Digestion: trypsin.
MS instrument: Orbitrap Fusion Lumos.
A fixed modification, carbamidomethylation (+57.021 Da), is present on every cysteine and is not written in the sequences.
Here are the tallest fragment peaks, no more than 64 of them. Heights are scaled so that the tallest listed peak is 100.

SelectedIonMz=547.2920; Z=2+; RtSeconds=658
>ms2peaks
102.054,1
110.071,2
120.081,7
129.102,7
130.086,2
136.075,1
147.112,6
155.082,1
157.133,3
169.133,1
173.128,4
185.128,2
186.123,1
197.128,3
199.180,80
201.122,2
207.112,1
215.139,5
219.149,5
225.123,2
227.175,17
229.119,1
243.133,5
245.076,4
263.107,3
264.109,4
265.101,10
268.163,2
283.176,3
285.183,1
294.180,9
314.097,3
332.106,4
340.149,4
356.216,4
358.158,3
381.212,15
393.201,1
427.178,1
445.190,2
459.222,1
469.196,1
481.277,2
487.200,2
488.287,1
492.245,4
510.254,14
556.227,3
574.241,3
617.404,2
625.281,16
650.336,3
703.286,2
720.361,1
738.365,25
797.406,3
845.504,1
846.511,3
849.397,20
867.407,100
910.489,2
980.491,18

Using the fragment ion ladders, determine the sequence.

The precursor ion (m/z 547.2920, charge 2+) has a neutral mass of 1092.569 Da.

From the C-terminus, the y series, with water plus one proton (19.018) as its origin:
y1 147.112: +128.094 = K
y2 294.180: +147.068 = F
y3 381.212: +87.032 = S
y4 510.254: +129.042 = E
y5 625.281: +115.027 = D
y6 738.365: +113.084 = L/I
y7 867.407: +129.042 = E
y8 980.491: +113.084 = L/I
What remains between the final y ion and the whole peptide (MH+)? 113.09 = L/I

With a proton (1.007) as the starting point, the b ladder from the N-terminus reads:
b2 227.175: +226.168 = perhaps L/I + L/I
b3 356.216: +129.041 = E

The matched peptide is LIELDESFK, calculated mass 1092.570 Da. The ladders do not distinguish L from I.

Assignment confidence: 99%
Peak annotations: 102.054 -> Imm-E; 120.081 -> Imm-F; 129.102 -> y1-H2O; 130.086 -> y1-NH3; 147.112 -> y1; 199.180 -> a2; 201.122 -> internal LD-CO; 215.139 -> internal IE-CO; 225.123 -> internal IE-H2O; 227.175 -> b2; 229.119 -> internal LD; 243.133 -> internal IE; 245.076 -> internal DE; 294.180 -> y2; 314.097 -> internal DES-H2O; 332.106 -> internal DES; 340.149 -> internal ELD-H2O; 356.216 -> b3; 358.158 -> internal ELD; 381.212 -> y3; 445.190 -> internal LDES; 487.200 -> internal ELDE; 492.245 -> y4-H2O; 510.254 -> y4; 625.281 -> y5; 720.361 -> y6-H2O; 738.365 -> y6; 849.397 -> y7-H2O; 867.407 -> y7; 980.491 -> y8